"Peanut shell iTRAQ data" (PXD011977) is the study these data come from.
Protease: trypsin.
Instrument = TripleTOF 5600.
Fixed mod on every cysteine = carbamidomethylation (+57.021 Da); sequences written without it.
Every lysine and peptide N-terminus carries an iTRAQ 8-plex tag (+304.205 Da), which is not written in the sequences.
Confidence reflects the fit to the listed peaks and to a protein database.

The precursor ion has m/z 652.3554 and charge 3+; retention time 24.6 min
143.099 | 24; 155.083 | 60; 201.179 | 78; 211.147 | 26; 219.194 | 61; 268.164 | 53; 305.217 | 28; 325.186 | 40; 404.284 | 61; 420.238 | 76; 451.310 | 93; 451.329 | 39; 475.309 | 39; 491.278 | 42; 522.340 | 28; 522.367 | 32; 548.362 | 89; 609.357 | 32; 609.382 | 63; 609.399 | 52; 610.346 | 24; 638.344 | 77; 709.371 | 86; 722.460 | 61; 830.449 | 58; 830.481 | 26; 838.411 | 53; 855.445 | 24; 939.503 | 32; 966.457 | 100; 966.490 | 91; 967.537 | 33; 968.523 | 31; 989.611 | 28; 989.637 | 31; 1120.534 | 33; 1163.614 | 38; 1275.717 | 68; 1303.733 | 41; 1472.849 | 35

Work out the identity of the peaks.
451.310 is y1 +K; 522.367 is y2 +A; 609.382 is y3 +S; 722.460 is y4 +L; 989.637 is y7 +PGL; 420.238 is b1 +D; 491.278 is b2 +A; 638.344 is b3 +F; 709.371 is b4 +A; 838.411 is b5 +E; 966.490 is b6 +Q; 1120.534 is b8 +PG; 610.346 is a3; 268.164 is internal PGL

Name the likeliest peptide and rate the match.
DAFAEQPGLLSAK - 0.99